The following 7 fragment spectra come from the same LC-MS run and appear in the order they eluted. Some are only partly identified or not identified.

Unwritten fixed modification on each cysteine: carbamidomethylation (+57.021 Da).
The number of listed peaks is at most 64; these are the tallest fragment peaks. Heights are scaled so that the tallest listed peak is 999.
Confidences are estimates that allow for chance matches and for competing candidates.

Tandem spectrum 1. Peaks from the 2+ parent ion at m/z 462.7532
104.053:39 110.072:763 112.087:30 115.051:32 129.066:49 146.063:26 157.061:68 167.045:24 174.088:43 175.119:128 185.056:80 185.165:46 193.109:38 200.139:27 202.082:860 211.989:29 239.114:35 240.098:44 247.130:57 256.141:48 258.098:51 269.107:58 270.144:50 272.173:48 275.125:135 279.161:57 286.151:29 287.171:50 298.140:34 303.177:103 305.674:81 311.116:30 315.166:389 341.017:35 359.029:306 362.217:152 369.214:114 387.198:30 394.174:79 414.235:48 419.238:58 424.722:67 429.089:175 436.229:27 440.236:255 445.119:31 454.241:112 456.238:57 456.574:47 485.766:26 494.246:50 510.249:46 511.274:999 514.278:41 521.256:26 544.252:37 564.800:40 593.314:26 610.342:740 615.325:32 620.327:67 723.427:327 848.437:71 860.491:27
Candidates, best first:
#1 SNLVAHQR: 99%
Chemical formula: C38H65N15O12
Precursor error: -2.0 ppm
Observed mass: 923.492 Da
Peak annotations:
imm(H): 110.072
imm(R-NH3): 112.087
a2: 174.088
y1: 175.119
b2-NH3: 185.056
b2: 202.082
y4++: 256.141
y2-NH3: 286.151
a3: 287.171
b3-NH3: 298.140
y2: 303.177
y5++: 305.674
b3: 315.166
y6++: 362.217
b4: 414.235
y7++: 419.238
int. VAHQ: 436.229
y3: 440.236
precursor-NH3++: 454.241
y4-NH3: 494.246
y4: 511.274
y5-NH3: 593.314
y5: 610.342
y6: 723.427

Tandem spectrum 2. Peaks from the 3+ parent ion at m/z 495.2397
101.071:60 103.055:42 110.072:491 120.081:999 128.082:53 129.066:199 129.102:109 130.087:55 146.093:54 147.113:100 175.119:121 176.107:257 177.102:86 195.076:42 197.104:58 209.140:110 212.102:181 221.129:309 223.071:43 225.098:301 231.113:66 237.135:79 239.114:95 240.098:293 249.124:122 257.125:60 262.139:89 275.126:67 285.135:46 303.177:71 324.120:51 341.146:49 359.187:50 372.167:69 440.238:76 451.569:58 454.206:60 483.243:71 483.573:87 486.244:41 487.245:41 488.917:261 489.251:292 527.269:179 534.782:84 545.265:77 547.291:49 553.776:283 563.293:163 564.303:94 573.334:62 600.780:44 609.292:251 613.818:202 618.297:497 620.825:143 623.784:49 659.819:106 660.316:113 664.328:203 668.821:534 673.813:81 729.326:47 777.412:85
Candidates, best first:
#1 FTENSQLHSHQR: 55%
#2 FTQ[+0.9840]NSQLHSHQR: 35%
More than one peptide fits the precursor and some of the fragments.
Observed mass: 1482.697 Da
Peak annotations, assuming the first:
imm(Q): 101.071
imm(H): 110.072
imm(F): 120.081
y1: 175.119
int. HS-CO: 197.104
a2: 221.129
int. HS: 225.098
b2-H2O: 231.113
b2: 249.124
y2: 303.177
y3: 440.238
y4: 527.269
y9-NH3++: 545.265
y9++: 553.776
y10-H2O++: 609.292
y10++: 618.297
y11-H2O++: 659.819
y11-H2O++ isotope: 660.316
y5: 664.328
y11++: 668.821
y6: 777.412

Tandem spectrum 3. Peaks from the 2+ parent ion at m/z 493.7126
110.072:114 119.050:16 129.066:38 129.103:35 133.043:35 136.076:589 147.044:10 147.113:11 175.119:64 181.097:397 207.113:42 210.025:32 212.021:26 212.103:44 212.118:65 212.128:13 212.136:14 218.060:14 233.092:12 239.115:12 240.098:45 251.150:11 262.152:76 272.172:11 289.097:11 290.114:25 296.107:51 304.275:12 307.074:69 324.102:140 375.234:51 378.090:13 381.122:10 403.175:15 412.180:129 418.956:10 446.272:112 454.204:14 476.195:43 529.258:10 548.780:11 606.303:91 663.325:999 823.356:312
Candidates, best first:
#1 YCGCAISR: 99%
Chemical formula: C39H63N13O13S2
Precursor error: -0.3 ppm
Observed mass: 985.411 Da
Peak annotations:
imm(C(cam)): 133.043
imm(Y): 136.076
y1: 175.119
int. CG: 218.060
y2: 262.152
int. GCA: 289.097
a2: 296.107
b2: 324.102
y3: 375.234
int. CGC: 378.090
b3: 381.122
y7-H2O++: 403.175
y7++: 412.180
y4: 446.272
y5: 606.303
y6: 663.325
y7: 823.356

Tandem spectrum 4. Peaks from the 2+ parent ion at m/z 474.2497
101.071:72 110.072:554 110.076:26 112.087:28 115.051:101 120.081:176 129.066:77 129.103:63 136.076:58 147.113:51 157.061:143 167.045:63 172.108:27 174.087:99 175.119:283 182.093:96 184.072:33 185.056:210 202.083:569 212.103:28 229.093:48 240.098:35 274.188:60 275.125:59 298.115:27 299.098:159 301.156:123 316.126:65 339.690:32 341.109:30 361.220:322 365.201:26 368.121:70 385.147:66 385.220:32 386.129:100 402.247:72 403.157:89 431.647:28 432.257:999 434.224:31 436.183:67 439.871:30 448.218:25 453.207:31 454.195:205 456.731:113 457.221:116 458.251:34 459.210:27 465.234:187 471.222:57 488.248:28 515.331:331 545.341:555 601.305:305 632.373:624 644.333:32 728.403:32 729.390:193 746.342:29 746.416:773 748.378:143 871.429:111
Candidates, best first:
#1 SNNSLASVR: 99%
Chemical formula: C37H66N14O15
Precursor error: +1.7 ppm
Observed mass: 946.485 Da
Peak annotations:
imm(R-NH3): 112.087
a2: 174.087
y1: 175.119
b2-H2O: 184.072
b2-NH3: 185.056
b2: 202.083
int. NN: 229.093
y2: 274.188
b3-H2O: 298.115
b3-NH3: 299.098
b3: 316.126
y3: 361.220
y7-NH3++: 365.201
b4-H2O: 385.147
b4-NH3: 386.129
b4: 403.157
y4: 432.257
y5: 545.341
y6: 632.373
y7-H2O: 728.403
y7-NH3: 729.390
y7: 746.416

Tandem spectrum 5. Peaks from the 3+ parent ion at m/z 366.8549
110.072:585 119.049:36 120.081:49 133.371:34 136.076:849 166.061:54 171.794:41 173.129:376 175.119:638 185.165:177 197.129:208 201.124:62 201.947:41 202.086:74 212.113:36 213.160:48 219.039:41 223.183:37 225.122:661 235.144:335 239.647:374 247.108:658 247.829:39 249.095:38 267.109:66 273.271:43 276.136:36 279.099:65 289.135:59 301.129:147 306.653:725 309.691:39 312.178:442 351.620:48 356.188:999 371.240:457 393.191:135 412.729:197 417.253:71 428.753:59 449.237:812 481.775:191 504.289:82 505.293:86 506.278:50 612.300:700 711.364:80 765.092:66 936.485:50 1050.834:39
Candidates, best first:
#1 [-17.0265]-QYIVYHHR: 99%
Chemical formula: C52H71N15O12
Precursor error: +2.0 ppm
Observed mass: 1097.543 Da
Peak annotations:
imm(H): 110.072
imm(Y): 136.076
y1: 175.119
int. IV-CO: 185.165
int. IV: 213.160
y3++: 225.122
a2: 247.108
int. YH: 301.129
y4++: 306.653
y2: 312.178
y5++: 356.188
y6++: 412.729
y3: 449.237
y4: 612.300
y5: 711.364

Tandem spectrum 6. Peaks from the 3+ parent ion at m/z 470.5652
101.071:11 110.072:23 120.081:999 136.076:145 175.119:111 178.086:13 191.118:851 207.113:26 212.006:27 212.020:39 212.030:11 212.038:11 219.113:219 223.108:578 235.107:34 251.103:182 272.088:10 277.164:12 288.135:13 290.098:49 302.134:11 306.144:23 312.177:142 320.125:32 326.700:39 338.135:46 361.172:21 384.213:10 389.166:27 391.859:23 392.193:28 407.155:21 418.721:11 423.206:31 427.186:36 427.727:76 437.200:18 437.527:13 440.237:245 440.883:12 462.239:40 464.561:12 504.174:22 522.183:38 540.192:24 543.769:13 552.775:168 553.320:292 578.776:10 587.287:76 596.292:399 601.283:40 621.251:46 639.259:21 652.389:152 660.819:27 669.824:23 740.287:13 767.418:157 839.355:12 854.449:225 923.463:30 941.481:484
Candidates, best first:
#1 AFSYSSDVIQHR: 99%
Chemical formula: C62H92N18O20
Precursor error: +0.2 ppm
Observed mass: 1408.674 Da
Peak annotations:
imm(Q): 101.071
imm(H): 110.072
imm(F): 120.081
imm(Y): 136.076
y1: 175.119
a2: 191.118
int. FS-CO: 207.113
b2: 219.113
int. SY-CO: 223.108
int. FS: 235.107
int. SY: 251.103
int. SSD-H2O: 272.088
y4++: 277.164
b3-H2O: 288.135
int. SSD: 290.098
int. SDV: 302.134
b3: 306.144
y2: 312.177
int. SYS-H2O: 320.125
y5++: 326.700
int. SYS: 338.135
y6++: 384.213
int. SSDV: 389.166
y7-H2O++: 418.721
y3-NH3: 423.206
y7++: 427.727
y3: 440.237
y8-H2O++: 462.239
precursor-H2O+++: 464.561
y9-H2O++: 543.769
y9++: 552.775
y4: 553.320
y10-H2O++: 587.287
y10++: 596.292
y5: 652.389
y11-H2O++: 660.819
y11++: 669.824
b7-H2O: 740.287
y6: 767.418
b8-H2O: 839.355
y7: 854.449
y8-H2O: 923.463
y8: 941.481

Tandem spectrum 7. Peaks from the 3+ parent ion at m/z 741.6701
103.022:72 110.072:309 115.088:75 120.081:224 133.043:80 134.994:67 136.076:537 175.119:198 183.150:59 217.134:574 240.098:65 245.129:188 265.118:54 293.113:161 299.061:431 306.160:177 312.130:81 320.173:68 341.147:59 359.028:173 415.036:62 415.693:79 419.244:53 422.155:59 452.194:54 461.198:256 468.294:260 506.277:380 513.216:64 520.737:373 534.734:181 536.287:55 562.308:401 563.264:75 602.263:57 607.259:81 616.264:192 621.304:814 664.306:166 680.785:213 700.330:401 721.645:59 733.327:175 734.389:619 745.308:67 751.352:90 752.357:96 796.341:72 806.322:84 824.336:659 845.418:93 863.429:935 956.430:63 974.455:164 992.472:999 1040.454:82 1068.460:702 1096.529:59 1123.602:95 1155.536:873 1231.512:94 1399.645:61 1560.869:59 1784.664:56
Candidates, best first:
#1 SSHPPGTCPFYEELDSLMR: 99%
Chemical formula: C96H143N25O32S2
Precursor error: +5.0 ppm
Observed mass: 2221.988 Da
Peak annotations:
imm(H): 110.072
imm(F): 120.081
imm(C(cam)): 133.043
imm(Y): 136.076
y1: 175.119
y4-NH3++: 245.129
int. YE-CO: 265.118
int. YE: 293.113
y2: 306.160
b3: 312.130
y3: 419.244
int. YEE: 422.155
b9-H2O++: 452.194
b9++: 461.198
y4: 506.277
int. PPGTC: 513.216
b10++: 534.734
b11-H2O++: 607.259
b11++: 616.264
y5: 621.304
b7: 664.306
b12++: 680.785
y11++: 700.330
y6: 734.389
b13++: 745.308
a8: 796.341
b8-H2O: 806.322
b8: 824.336
y7-H2O: 845.418
y7: 863.429
y16++: 956.430
y8-H2O: 974.455
y8: 992.472
b10: 1068.460
y9: 1155.536
b11: 1231.512
y11: 1399.645

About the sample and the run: Derived from Homo sapiens. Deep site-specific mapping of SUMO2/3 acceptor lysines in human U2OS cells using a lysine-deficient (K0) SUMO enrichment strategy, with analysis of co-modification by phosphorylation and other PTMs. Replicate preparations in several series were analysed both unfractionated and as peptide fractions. Recorded for this sample: strain: U2OS; material: cells; method: Q Exactive HF; fraction: F3. The protein sample was treated with trypsin for digestion. Fragmentation mode: HCD.